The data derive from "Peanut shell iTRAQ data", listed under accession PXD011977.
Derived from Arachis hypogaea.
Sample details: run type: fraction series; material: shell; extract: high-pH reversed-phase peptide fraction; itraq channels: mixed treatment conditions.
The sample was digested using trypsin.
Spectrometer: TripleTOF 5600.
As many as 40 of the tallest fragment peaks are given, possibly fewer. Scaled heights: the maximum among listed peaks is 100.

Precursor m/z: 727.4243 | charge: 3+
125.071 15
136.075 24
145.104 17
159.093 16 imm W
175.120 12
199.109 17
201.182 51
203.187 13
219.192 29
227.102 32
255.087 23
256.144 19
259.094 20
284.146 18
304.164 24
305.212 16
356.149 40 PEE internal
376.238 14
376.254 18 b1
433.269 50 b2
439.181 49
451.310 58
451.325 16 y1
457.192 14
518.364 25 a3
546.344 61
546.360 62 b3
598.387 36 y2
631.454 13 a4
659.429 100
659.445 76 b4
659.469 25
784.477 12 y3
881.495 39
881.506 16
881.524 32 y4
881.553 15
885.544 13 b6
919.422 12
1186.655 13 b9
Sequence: [+304.2054]-AGLIPEETALPWFK[+304.2054] [99%]
Mods: an iTRAQ 8-plex tag on the N-terminus and an iTRAQ 8-plex tag on K14
Elemental formula: C90[13C]14H162N22[15N]2O26
Source protein: Chlorophyll a-b binding protein, chloroplastic (Ahy_A07g031002, A0A445C2K4)
Location: 122-135
Taxon: Arachis hypogaea
Precursor neutral mass: 2179.251 Da